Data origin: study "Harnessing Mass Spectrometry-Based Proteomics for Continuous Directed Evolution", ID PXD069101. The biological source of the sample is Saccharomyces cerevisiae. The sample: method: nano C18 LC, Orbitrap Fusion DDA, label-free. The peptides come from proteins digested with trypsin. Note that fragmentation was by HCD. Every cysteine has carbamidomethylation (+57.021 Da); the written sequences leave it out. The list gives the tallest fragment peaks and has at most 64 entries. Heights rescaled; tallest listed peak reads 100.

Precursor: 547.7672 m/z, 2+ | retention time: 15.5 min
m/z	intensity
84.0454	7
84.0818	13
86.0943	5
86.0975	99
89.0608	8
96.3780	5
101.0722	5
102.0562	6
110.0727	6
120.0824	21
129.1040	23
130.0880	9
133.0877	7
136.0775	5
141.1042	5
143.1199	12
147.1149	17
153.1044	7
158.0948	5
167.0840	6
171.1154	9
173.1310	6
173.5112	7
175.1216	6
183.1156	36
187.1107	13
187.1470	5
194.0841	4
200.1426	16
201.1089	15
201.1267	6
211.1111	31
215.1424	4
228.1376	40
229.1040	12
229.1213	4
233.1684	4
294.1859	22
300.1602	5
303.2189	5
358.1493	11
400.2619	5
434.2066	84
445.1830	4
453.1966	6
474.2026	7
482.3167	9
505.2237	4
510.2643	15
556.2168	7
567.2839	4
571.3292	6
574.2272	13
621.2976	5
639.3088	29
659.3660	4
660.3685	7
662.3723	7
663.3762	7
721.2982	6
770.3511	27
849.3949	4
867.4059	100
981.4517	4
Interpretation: LNPMESEFK
Assignment confidence: secure, 99%
Molecular formula: C48H75N11O16S
Share of listed intensity explained: 71%
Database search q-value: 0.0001
Source protein: Amidophosphoribosyltransferase (ADE4, P04046)
Location: 357-365
Neutral mass: 1093.520 Da
Ions assigned:
- 147.1149: y1
- 294.1859: y2
- 510.2643: y4
- 639.3088: y5
- 770.3511: y6
- 867.4059: y7
- 434.2066: y7^2
- 981.4517: y8
- 228.1376: b2
- 129.1040: y1-H2O
- 130.0880: y1-NH3
- 621.2976: y5-H2O
- 849.3949: y7-H2O
- 211.1111: b2-NH3
- 200.1426: a2
- 201.1089: internal-PM-CO
- 229.1040: internal-PM
- 358.1493: internal-PME
- 445.1830: internal-PMES
- 574.2272: internal-PMESE
- 721.2982: internal-PMESEF
- 84.0454: Imm-E-H2O
- 84.0818: Imm-K-NH3
- 86.0975: Imm-L/I
- 102.0562: Imm-E
- 120.0824: Imm-F